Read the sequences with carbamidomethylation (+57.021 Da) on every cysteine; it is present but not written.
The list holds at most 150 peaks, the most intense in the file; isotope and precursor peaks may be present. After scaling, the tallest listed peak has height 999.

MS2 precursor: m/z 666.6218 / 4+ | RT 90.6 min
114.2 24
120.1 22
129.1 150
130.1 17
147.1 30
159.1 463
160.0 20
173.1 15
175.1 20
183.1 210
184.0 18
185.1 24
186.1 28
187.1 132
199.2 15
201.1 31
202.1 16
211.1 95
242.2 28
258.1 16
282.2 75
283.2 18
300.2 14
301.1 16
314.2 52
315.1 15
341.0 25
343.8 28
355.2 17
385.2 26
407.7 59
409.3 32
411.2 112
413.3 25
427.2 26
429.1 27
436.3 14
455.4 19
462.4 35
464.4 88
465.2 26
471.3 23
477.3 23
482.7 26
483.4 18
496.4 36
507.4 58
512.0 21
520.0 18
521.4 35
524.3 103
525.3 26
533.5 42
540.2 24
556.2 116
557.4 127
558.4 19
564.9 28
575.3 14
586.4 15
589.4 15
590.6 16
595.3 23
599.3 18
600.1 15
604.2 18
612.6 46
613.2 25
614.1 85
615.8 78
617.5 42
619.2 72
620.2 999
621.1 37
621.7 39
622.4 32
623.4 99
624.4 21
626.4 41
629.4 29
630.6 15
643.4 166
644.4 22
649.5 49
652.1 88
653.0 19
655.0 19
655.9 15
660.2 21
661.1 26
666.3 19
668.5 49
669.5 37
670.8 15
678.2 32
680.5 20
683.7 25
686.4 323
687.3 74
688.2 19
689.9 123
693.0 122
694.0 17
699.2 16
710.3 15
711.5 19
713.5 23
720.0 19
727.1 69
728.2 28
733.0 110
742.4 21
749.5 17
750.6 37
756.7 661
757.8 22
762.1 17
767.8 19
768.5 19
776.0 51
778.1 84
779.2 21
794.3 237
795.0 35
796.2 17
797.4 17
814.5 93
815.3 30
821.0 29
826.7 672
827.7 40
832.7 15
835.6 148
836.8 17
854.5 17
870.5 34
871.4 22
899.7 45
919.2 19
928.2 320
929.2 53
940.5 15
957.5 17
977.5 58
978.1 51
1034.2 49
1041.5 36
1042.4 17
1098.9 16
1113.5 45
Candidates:
1. SVPLAELVGKDGLSAIGEIKPGQQEK (secure, 99%)
Modifications: none
Elemental formula: C117H199N31O39
Monoisotopic mass: 2662.4541 Da
Mass error: +1.5 ppm
Share of listed intensity explained: 45%
Cleavages seen: 16 of 25
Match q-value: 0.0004
Protein match: Xanthine dehydrogenase family protein molybdopterin-binding subunit (N4G62_02770, A0ABU5LM02)
Order taken from the database: S1-V2, G9-K10, G12-L13, S14-A15, G17-E18, P21-E25
Peak labels: 147.1 -> y1; 686.4 -> y6; 814.5 -> y7; 464.4 -> y8++; 1113.5 -> y10; 614.1 -> y11++; 693.0 -> y13++; 778.1 -> y15++; 835.6 -> y16++; 928.2 -> y18++; 652.1 -> y19+++; 1034.2 -> y20++; 689.9 -> y20+++; 733.0 -> y21+++; 756.7 -> y22+++; 794.3 -> y23+++; 187.1 -> b2; 129.1 -> y1-H2O; 159.1 -> a2; 557.4 -> y10++ or y16+++; 826.7 -> y24+++ or y16-H2O++; 687.3 -> y6 13C

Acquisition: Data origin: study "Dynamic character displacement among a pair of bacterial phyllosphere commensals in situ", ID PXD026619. Organisms in this study: Rhizobium sp. Leaf68 and Sphingomonas sp. Leaf257. Two leaf commensal bacteria, Sphingomonas Leaf257 and Rhizobium Leaf68, were recovered from Arabidopsis phyllosphere after mono- or co-colonization and their proteomes compared. Growth on agar served as a reference to in planta conditions. The aim was to test whether co-occurrence shifts proteome allocation. Proteolytic enzyme: trypsin. The fragmentation method was HCD, and the measurements were made on Orbitrap Fusion. The fragment scans are low resolution (about ±0.5 m/z).